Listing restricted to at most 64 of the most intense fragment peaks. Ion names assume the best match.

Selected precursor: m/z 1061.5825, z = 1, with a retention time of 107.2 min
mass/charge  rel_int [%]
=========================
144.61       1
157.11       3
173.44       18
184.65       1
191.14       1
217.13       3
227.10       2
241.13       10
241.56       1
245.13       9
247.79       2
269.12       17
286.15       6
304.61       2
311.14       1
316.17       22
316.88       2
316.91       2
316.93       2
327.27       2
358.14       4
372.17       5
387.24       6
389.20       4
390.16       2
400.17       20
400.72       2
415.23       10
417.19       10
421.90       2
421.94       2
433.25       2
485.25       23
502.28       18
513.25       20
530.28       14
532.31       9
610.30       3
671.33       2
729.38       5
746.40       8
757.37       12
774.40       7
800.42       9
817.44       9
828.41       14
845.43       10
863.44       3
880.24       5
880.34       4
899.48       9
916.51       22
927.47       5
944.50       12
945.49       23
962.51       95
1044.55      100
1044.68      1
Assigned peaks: {"b2": 286.15, "int. PFA": 316.17, "a3": 389.20, "int. PFAV": 415.23, "b3": 417.19, "a4": 502.28, "b4-NH3": 513.25, "b4": 530.28, "y5": 532.31, "b5-NH3": 610.30, "a6": 746.40, "b6-NH3": 757.37, "b6": 774.40, "a7": 817.44, "b7-NH3": 828.41, "b7": 845.43, "a8": 916.51, "b8-NH3": 927.47, "b8": 944.50, "parent-NH3": 1044.55}
Candidate: REMIPFAVV
Confidence: 99%
Other candidates: none close
Modified residues: none
Calculated mass: 1060.5739 Da
Mass error: +1.2 ppm
Matched intensity: 51%
Cleavages seen: 6 of 8
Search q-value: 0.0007
Protein match: Septin-9 (SEPTIN9, Q9UHD8)
Residues: 492-500
Species: Homo sapiens

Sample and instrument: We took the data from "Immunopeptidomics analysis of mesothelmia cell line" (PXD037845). Origin (species): Homo sapiens. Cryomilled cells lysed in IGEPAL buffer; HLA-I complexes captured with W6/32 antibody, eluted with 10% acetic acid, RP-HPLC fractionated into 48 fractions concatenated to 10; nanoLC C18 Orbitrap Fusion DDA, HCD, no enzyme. Protease treatment was omitted before the peptides were measured. Tandem mass spectra were obtained on Orbitrap Fusion.